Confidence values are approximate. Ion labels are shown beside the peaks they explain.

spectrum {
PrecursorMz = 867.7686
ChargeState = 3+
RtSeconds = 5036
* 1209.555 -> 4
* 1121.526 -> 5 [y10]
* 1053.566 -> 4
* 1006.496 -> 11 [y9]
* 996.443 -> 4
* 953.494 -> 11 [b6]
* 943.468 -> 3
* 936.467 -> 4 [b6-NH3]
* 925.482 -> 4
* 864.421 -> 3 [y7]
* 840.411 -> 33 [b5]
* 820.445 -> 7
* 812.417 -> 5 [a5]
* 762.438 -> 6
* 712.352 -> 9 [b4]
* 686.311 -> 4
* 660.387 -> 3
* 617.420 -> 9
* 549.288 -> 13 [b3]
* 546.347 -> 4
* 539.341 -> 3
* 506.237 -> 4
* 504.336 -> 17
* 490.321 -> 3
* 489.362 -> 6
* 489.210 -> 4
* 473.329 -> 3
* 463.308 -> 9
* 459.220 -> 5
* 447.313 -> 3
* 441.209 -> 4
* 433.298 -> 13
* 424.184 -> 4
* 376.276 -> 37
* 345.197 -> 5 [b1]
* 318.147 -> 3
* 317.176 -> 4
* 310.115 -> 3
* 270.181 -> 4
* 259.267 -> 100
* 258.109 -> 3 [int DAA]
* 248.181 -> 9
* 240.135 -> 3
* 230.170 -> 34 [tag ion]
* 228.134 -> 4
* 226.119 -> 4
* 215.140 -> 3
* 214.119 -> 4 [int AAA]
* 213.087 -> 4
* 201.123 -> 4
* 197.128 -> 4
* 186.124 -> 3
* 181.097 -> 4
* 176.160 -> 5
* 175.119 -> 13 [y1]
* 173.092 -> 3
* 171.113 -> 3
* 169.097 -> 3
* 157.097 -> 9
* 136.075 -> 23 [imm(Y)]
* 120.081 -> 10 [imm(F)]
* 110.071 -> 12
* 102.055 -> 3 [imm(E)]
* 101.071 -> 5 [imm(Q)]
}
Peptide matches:
1) (+229.16)-DGFYQIVNVQSDAAAVQEFDR | fairly confident
Calculated mass: 2600.2710 Da | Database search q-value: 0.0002 | Protein match: Small ribosomal subunit protein bS6 (rpsF, P21468)

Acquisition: Sample from Bacillus subtilis PY79. The sample: strain: PY79; material: mature spores; extract: high pH reversed-phase peptide fraction; fraction: 2. Enzyme: trypsin. These spectra were measured on Orbitrap Fusion.